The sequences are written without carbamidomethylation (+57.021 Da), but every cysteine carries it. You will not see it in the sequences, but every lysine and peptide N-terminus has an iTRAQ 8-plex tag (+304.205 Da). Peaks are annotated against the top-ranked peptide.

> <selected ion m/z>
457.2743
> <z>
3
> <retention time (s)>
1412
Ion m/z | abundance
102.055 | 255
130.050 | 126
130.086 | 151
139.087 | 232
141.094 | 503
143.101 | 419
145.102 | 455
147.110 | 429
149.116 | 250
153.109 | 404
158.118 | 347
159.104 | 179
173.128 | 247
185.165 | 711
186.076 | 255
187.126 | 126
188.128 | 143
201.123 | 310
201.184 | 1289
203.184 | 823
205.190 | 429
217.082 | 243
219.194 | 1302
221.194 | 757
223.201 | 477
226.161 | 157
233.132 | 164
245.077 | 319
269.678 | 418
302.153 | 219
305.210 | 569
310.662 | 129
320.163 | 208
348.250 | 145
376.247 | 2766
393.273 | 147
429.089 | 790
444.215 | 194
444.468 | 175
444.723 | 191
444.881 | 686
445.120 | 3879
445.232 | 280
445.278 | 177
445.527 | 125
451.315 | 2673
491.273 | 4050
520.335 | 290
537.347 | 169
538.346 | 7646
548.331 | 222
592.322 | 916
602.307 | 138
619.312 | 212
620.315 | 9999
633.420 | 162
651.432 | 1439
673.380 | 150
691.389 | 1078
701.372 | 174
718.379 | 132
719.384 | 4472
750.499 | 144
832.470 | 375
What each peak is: y_1 at 451.315, y_1²⁺ at 226.161, y_2 at 538.346, y_2²⁺ at 269.678, y_3 at 651.432, y_4 at 750.499, b_2 at 491.273, b_3 at 620.315, b_4 at 719.384, b_5 at 832.470, y_2-H2O at 520.335, y_3-H2O at 633.420, b_3-H2O at 602.307, b_4-H2O at 701.372, a_3 at 592.322, a_4 at 691.389, int(IS-CO) at 173.128, int(IS) at 201.123, imm E at 102.055, whole tag at 305.210
Candidate peptides:
#1 EGEVISK: 0.98
Mods: only the fixed ones; Formula: C46[13C]14H104N14[15N]2O19; Precursor error: -4.6 ppm; Cleavages seen: 5 of 6; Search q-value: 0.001; Precursor neutral mass: 1368.801 Da; Residues the ladder does not order: E1-G2

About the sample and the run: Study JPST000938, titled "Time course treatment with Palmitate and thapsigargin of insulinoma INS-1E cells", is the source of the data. The sample was taken from Rattus rattus. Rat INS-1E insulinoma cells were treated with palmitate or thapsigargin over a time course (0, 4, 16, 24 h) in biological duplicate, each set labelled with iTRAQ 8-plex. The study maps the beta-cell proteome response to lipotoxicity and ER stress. Experimental condition: material: INS-1E insulinoma cells; strain: INS-1E. Proteolysis was carried out with trypsin. Note that the data were acquired on LTQ Orbitrap Velos with HCD fragmentation.